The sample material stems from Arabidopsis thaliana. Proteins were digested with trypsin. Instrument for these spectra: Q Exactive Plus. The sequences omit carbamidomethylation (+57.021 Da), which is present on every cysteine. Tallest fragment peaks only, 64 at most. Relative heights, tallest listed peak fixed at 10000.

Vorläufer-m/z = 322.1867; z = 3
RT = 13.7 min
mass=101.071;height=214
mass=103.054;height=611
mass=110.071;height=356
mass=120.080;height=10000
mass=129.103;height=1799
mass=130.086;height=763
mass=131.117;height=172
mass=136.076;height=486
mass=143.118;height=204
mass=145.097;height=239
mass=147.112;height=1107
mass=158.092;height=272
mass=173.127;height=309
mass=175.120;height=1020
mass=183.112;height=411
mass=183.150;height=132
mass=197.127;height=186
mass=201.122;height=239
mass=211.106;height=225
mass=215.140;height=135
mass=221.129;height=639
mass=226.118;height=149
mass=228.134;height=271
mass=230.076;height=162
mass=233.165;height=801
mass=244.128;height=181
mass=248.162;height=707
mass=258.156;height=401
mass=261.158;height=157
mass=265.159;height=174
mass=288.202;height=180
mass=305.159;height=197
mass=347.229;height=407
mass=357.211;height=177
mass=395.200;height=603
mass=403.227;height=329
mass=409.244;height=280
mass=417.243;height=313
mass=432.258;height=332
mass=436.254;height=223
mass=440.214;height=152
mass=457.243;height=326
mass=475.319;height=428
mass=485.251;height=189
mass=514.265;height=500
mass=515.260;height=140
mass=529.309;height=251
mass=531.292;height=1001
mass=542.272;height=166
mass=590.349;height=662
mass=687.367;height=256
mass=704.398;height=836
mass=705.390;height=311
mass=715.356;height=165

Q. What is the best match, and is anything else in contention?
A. FLNDKVTK
Estimated confidence: 99%

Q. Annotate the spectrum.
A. y1+ (147.112), y2+ (248.162), y3+ (347.229), y4+ (475.319), y5+ (590.349), y6+ (704.398), y7++ (409.244), b2+ (261.158), y1-H2O+ (129.103), y1-NH3+ (130.086), y6-NH3+ (687.367), a2+ (233.165), int(VT-CO) (173.127), int(VT-H2O) (183.112), int(VT) (201.122), int(LN) (228.134), int(ND) (230.076), int(DK) (244.128), int(NDKV) (457.243), imm F (120.080)

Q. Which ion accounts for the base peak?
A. The ion imm F accounts for m/z 120.080: the immonium ion of phenylalanine.

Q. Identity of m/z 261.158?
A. The peak at m/z 261.158 comes from b2+, that is, the first 2 residues (FL), charge 1+.